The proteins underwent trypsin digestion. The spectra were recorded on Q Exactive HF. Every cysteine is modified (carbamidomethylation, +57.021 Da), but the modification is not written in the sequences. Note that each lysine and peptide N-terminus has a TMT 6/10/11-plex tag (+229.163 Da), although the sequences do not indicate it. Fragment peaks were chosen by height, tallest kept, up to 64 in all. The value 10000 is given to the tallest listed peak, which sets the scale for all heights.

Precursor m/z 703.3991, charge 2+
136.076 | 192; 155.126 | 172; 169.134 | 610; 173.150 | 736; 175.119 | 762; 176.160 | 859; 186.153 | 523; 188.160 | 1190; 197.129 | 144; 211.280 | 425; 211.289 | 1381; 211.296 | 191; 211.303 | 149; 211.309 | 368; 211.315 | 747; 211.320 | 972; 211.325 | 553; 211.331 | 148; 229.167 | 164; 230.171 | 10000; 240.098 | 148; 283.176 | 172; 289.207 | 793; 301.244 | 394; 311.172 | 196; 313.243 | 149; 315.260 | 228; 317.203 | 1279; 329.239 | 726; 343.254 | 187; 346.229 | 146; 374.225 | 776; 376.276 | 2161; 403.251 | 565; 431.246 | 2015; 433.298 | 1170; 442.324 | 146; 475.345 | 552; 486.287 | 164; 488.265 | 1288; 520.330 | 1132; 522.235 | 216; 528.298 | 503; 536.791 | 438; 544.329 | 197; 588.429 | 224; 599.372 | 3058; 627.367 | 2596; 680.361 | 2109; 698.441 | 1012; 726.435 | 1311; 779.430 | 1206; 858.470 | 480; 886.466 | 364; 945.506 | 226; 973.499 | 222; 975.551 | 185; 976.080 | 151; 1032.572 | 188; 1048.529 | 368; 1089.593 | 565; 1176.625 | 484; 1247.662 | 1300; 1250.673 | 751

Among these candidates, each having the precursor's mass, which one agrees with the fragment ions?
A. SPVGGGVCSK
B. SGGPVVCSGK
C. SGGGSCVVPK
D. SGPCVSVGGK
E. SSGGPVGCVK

B

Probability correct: 99%
Fragment ions:
ion	m/z
cleaved tag	230.17
a1+	289.21
internal-GGPV	311.17
b1+	317.20
a2+	346.23
b2+	374.23
y1+	376.28
a3+	403.25
b3+	431.25
y2+	433.30
y3+	520.33
b4+	528.30
y9-NH3++	536.79
a5+	599.37
b5+	627.37
y4+	680.36
a6+	698.44
b6+	726.44
y5+	779.43
a7+	858.47
b7+	886.47
a8+	945.51
b8+	973.50
y7+	975.55
y8+	1032.57
y9+	1089.59